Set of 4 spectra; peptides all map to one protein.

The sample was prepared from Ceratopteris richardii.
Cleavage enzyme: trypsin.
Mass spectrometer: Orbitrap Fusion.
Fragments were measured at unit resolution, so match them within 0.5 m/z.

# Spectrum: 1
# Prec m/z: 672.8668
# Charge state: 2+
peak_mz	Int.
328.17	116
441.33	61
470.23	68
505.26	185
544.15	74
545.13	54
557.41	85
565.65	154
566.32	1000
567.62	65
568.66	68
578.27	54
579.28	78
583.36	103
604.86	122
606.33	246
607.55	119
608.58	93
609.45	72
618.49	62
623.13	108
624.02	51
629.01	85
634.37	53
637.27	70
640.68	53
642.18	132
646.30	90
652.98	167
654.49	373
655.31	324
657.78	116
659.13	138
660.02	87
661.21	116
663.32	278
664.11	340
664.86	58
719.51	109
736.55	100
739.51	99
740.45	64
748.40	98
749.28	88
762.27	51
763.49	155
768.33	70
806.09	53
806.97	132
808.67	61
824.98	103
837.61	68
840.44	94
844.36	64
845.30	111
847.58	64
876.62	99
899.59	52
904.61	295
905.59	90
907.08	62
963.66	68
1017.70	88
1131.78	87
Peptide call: VDLLGQITGSWR [very high]
Labelled peaks: 505.26 y4 | 606.33 y5 | 719.51 y6 | 847.58 y7 | 904.61 y8 | 1017.70 y9 | 328.17 b3 | 441.33 b4 | 739.51 b7 | 840.44 b8 | 470.23 a5 | 664.11 p-H2O^2+ | 905.59 y8 isotope

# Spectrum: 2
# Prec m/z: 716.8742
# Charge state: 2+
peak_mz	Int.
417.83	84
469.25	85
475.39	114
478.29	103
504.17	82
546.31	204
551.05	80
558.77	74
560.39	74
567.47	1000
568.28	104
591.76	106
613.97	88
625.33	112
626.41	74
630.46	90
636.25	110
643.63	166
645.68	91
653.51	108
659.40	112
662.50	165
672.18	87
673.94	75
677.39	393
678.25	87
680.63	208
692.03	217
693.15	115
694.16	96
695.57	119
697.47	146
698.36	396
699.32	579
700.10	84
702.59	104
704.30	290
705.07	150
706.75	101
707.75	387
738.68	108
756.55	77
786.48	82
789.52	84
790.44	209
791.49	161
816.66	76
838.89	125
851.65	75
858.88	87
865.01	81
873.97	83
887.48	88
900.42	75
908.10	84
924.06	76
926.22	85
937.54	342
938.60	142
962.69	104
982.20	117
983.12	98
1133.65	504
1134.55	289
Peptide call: EGLPVFIMANWR [very high]
Labelled peaks: 475.39 y3 | 546.31 y4 | 677.39 y5 | 790.44 y6 | 937.54 y7 | 469.25 y7^2+ | 1133.65 y9 | 567.47 y9^2+ | 756.55 b7 | 887.48 b8 | 659.40 y5-H2O | 478.29 b5-H2O | 625.33 b6-H2O | 707.75 p-H2O^2+ | 678.25 y5 isotope | 938.60 y7 isotope | 1134.55 y9 isotope

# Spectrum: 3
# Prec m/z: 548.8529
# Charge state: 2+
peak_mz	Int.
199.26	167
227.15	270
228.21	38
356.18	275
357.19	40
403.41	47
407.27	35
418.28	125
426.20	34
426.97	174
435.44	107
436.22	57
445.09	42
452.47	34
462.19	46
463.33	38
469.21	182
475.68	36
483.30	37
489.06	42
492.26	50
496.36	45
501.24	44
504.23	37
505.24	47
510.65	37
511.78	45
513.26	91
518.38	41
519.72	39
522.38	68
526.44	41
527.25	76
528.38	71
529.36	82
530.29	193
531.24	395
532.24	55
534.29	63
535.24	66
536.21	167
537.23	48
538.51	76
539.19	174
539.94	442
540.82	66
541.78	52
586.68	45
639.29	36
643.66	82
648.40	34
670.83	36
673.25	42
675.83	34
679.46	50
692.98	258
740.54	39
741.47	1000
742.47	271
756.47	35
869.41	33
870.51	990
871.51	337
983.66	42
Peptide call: LLEPLLSLAK [very high]
Labelled peaks: 418.28 y4 | 531.24 y5 | 741.47 y7 | 870.51 y8 | 983.66 y9 | 492.26 y9^2+ | 227.15 b2 | 356.18 b3 | 679.46 b6 | 513.26 y5-H2O | 426.97 y8-H2O^2+ | 199.26 a2 | 539.94 p-H2O^2+ | 357.19 b3 isotope | 532.24 y5 isotope | 742.47 y7 isotope | 871.51 y8 isotope

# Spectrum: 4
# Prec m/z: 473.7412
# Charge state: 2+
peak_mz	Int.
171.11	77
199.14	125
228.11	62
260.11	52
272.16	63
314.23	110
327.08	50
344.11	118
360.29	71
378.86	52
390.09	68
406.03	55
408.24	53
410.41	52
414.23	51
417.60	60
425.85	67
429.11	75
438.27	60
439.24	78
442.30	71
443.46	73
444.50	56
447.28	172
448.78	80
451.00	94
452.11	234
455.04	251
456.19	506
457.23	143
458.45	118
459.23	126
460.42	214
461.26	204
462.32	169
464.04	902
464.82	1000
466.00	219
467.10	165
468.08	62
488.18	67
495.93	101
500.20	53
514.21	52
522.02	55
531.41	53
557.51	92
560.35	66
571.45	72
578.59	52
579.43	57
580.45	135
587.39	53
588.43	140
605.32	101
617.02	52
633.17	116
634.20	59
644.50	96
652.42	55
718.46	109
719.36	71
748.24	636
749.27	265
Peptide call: VVDWSNAR [high]
Labelled peaks: 360.29 y3 | 447.28 y4 | 633.17 y5 | 748.24 y6 | 199.14 b2 | 314.23 b3 | 500.20 b4 | 587.39 b5 | 228.11 y2-H2O | 171.11 a2 | 464.82 p-H2O^2+ | 634.20 y5 isotope | 749.27 y6 isotope

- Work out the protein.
  Acetyl-CoA carboxylase (KP509_39G027900, A0A8T2Q013).